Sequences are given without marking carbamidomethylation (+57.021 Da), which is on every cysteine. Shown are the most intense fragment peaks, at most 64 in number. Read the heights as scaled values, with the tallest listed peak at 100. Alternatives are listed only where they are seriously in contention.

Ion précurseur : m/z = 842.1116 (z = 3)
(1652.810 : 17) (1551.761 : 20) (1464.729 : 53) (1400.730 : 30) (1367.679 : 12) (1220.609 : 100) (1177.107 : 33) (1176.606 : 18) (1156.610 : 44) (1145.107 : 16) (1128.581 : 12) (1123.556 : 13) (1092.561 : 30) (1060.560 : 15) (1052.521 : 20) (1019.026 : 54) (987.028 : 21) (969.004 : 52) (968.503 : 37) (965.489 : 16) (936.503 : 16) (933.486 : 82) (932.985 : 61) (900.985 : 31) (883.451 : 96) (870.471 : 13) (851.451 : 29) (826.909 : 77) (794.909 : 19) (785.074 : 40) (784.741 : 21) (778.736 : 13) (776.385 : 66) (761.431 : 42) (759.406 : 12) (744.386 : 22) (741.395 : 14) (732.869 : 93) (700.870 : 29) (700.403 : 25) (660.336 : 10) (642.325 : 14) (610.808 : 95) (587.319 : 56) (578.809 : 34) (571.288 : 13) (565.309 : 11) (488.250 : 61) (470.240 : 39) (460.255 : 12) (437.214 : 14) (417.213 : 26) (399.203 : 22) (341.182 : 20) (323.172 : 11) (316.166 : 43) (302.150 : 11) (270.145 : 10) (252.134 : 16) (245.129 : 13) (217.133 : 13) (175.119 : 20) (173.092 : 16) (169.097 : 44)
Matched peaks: [(169.097, "internal PA"), (173.092, "b2"), (175.119, "y1"), (217.133, "internal PF-CO"), (245.129, "internal PF"), (252.134, "b3-H2O"), (270.145, "b3"), (316.166, "internal PAF"), (323.172, "b4-H2O"), (341.182, "b4"), (417.213, "internal TPAF"), (437.214, "y3"), (460.255, "a5"), (470.240, "b5-H2O"), (488.250, "b5"), (565.309, "y4"), (571.288, "b6-H2O"), (578.809, "y11-CH4SO²⁺"), (587.319, "internal PVKFD"), (610.808, "y11²⁺"), (642.325, "b7-H2O"), (660.336, "b7"), (700.870, "y13-CH4SO²⁺"), (732.869, "y13²⁺"), (741.395, "b8-H2O"), (744.386, "y14-CH4SO²⁺"), (759.406, "b8"), (761.431, "y6"), (776.385, "y14²⁺"), (784.741, "y22³⁺"), (785.074, "y22³⁺ isotope"), (794.909, "y15-CH4SO²⁺"), (826.909, "y15²⁺"), (851.451, "y16-CH4SO²⁺"), (883.451, "y16²⁺"), (900.985, "y17-CH4SO²⁺"), (932.985, "y17²⁺"), (933.486, "y17²⁺ isotope"), (936.503, "y18-CH4SO²⁺"), (965.489, "y8"), (968.503, "y18²⁺"), (969.004, "y18²⁺ isotope"), (987.028, "y19-CH4SO²⁺"), (1019.026, "y19²⁺"), (1052.521, "y9"), (1060.560, "b11"), (1092.561, "y20²⁺"), (1123.556, "y10"), (1156.610, "y11-CH4SO"), (1176.606, "y22²⁺"), (1177.107, "y22²⁺ isotope"), (1220.609, "y11"), (1367.679, "y12"), (1400.730, "y13-CH4SO"), (1464.729, "y13"), (1551.761, "y14"), (1652.810, "y15")]
Rank 1: ATPAFTAVLTSPFPASGM[Oxidation]PVKFDR
Confidence: highly likely, 90%
Modified residues: oxidation on M18
Precursor error: +11.8 ppm
Share of listed intensity explained: 94%
Protein: Collagen alpha-2(VIII) chain (COL8A2, P25067)
Species: Homo sapiens
Neutral mass: 2523.313 Da
Order not shown by the fragments: A1-T2, G17-M18, P19-V20, F22-D23

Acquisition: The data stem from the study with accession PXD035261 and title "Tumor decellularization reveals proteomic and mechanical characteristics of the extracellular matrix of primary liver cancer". The sample was obtained from Homo sapiens. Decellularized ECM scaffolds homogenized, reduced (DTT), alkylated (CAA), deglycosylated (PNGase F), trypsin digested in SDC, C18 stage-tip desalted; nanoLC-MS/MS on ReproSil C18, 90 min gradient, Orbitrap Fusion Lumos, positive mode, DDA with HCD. Peptides were generated by digestion with trypsin. Mass spectrometer Orbitrap Fusion Lumos, fragmentation HCD.